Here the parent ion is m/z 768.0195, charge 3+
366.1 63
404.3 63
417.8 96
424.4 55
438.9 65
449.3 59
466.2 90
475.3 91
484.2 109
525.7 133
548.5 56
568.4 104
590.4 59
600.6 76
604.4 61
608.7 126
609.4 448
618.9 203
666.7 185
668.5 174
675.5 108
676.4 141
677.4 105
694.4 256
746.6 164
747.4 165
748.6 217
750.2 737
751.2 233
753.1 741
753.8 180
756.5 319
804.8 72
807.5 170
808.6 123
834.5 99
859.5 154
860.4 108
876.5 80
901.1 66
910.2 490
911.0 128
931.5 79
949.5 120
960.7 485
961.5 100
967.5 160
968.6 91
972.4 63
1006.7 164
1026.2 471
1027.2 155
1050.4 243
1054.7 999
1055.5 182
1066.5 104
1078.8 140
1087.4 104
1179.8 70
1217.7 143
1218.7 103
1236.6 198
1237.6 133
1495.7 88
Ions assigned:
* 366.1 = b3-NH3
* 404.3 = b7²⁺
* 417.8 = y7²⁺
* 466.2 = b4-H2O
* 475.3 = y8²⁺ or b8-H2O²⁺
* 484.2 = b4
* 590.4 = y10²⁺
* 618.9 = y11²⁺
* 668.5 = y12²⁺ or b12-H2O²⁺
* 676.4 = b6-H2O
* 694.4 = b6
* 748.6 = y13²⁺
* 804.8 = y14²⁺
* 807.5 = b7
* 834.5 = y7
* 901.1 = y16-H2O²⁺
* 910.2 = y16²⁺
* 931.5 = y8-H2O
* 949.5 = y8
* 960.7 = y17²⁺
* 967.5 = b8
* 968.6 = b8 13C
* 1006.7 = b17²⁺
* 1026.2 = y18²⁺
* 1050.4 = y9 or b18²⁺
* 1054.7 = y19²⁺
* 1066.5 = b9
* 1078.8 = b19²⁺
* 1236.6 = y11
* 1237.6 = y11 13C
* 1495.7 = y13
Call: (+57.02)-HGMTPIIC(+57.02)VGETDEERESGK
Assignment confidence: 60%
Not ruled out: H(+57.02)GMTPIIC(+57.02)VGETDEERESGK (prob. 25%)
Localization is not certain.
Protein match: Triosephosphate isomerase (tpiA, A6QF83); Position in protein: 121-140; Species: Staphylococcus aureus

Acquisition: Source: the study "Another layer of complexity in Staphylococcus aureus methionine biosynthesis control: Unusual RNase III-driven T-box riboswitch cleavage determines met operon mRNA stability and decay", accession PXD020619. The sample material stems from Staphylococcus aureus subsp. aureus str. Newman. Experimental condition: strain: Newman; material: cells; medium: chemically defined medium without methionine; treatment: methionine addition after methionine deprivation; dose: 10 mM methionine. Proteins were proteolysed with trypsin. Fragment masses are of low resolution, good to about 0.5 m/z.